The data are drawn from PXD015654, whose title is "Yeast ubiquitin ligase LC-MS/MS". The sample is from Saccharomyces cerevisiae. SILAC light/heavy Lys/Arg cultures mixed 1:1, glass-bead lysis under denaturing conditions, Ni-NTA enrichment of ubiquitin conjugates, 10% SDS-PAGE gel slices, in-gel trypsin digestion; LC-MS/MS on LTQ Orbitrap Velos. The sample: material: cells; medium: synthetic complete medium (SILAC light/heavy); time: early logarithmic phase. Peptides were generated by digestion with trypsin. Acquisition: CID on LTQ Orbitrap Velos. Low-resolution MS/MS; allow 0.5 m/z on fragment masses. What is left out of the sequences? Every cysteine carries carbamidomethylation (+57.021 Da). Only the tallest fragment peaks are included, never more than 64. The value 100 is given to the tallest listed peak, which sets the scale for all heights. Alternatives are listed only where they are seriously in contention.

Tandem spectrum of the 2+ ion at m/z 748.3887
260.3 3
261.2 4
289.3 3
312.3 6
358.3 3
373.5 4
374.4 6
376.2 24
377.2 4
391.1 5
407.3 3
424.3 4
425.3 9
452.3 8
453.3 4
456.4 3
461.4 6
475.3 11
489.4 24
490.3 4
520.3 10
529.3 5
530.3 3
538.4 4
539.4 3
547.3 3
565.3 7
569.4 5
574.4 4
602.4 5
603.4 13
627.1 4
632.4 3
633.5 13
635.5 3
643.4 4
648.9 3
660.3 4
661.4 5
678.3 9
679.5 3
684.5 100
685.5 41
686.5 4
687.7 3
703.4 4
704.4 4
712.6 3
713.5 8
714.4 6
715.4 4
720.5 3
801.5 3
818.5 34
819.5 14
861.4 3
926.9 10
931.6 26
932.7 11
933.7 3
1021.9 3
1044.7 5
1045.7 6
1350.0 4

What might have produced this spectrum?
SSNYILSQQTNIK, confident

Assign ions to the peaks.
260.3 y2, 261.2 a3, 289.3 b3, 374.4 y3, 424.3 a4, 452.3 b4, 475.3 y4, 547.3 b5-H2O, 565.3 b5, 603.4 y5, 678.3 b6, 713.5 y6-H2O, 801.5 y7-NH3, 818.5 y7, 819.5 y7 iso1, 931.6 y8, 932.7 y8 iso1, 1044.7 y9

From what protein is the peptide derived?
RHO1 GDP-GTP exchange protein 2 (ROM2, P51862), residues 96 to 108.

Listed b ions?
b3, b4, b5 and b6.

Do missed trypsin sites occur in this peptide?
No missed sites.